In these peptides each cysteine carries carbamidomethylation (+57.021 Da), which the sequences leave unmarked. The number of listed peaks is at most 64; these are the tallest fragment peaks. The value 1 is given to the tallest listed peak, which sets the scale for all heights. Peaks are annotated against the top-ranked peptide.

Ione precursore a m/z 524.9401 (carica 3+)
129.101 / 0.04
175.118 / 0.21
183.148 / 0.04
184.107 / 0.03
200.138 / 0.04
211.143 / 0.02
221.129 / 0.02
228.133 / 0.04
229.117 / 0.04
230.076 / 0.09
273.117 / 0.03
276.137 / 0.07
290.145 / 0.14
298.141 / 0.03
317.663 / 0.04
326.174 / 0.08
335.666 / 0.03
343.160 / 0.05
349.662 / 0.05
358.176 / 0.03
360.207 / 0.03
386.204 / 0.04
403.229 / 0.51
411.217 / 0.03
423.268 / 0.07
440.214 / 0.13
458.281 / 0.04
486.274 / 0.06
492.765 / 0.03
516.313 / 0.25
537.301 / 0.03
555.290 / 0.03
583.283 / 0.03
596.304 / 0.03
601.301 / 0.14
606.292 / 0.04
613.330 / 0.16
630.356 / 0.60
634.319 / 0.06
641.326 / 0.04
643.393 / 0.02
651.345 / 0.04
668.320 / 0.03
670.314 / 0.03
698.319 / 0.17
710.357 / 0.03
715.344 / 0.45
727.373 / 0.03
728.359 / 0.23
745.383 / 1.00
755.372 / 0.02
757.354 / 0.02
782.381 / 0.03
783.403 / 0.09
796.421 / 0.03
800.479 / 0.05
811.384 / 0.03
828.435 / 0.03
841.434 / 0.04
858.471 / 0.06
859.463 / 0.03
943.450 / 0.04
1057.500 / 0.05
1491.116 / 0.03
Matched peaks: 175.118 [y1+], 290.145 [y2+], 403.229 [y3+], 516.313 [y4+], 630.356 [y5+], 745.383 [y6+], 858.471 [y7+], 276.137 [b2+], 486.274 [b4+], 601.301 [b5+], 715.344 [b6+], 358.176 [b6++], 828.435 [b7+], 943.450 [b8+], 1057.500 [b9+], 273.117 [y2-NH3+], 386.204 [y3-NH3+], 613.330 [y5-NH3+], 727.373 [y6-H2O+], 728.359 [y6-NH3+], 841.434 [y7-NH3+], 537.301 [b5-CH4SO+], 651.345 [b6-CH4SO+], 698.319 [b6-NH3+], 349.662 [b6-NH3++], 458.281 [a4+], 183.148 [internal-PI-CO], 200.138 [internal-NL-CO], 211.143 [internal-PI], 228.133 [internal-NL], 229.117 [internal-ID], 230.076 [internal-DN], 343.160 [internal-IDN], 440.214 [internal-PIDN], 668.320 [internal-PIDNLD]
Assignment: M(+15.99)KPIDNLDNLLDR
P(correct): 99%
Competing matches: none found
Monoisotopic mass: 1571.7977 Da; Matched intensity: 83%; Cleavages seen: 10 of 12; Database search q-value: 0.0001; Taxon: Staphylococcus aureus; Measured neutral mass: 1571.798 Da

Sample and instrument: Organism of origin: Staphylococcus aureus. The proteins underwent trypsin digestion. What were the spectra measured on? Orbitrap Fusion Lumos.